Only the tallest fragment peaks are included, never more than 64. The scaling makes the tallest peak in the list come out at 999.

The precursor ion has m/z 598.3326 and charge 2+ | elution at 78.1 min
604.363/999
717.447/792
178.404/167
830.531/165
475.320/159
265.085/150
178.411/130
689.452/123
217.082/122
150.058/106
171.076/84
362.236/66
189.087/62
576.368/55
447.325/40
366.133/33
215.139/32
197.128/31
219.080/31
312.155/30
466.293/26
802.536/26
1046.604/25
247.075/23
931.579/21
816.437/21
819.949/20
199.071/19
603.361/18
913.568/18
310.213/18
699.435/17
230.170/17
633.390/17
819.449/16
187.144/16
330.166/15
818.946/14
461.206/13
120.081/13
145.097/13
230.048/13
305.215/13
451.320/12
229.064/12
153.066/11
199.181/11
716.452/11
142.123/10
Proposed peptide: [+304.2071]-GIEILTDM (confidence 99%)
Theoretical neutral mass: 1194.6491 Da
Error: +1.3 ppm
Intensity explained: 82%
Bonds covered: 7 of 7
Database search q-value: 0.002
Source protein: T-complex protein 1 subunit delta (CCT4, P50991)
Residues: 144-151
Protein's organism: Homo sapiens
Measured neutral mass: 1194.651 Da
Annotation: {"604.363": "b3", "717.447": "b4", "830.531": "b5", "475.320": "b2", "265.085": "y2", "689.452": "a4", "217.082": "int TD", "150.058": "y1", "362.236": "b1", "189.087": "int TD-CO", "576.368": "a3", "447.325": "a2", "366.133": "y3", "215.139": "int LT", "197.128": "int LT-H2O", "312.155": "int LTD-H2O", "802.536": "a5", "1046.604": "b7", "247.075": "y2-H2O", "931.579": "b6", "199.071": "int TD-H2O", "913.568": "b6-H2O", "699.435": "b4-H2O", "187.144": "int LT-CO", "330.166": "int LTD", "461.206": "y4-H2O", "305.215": "intact tag"}

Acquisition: Organism(s): Homo sapiens. Digested with trypsin. These are HCD spectra acquired on Orbitrap Fusion Lumos.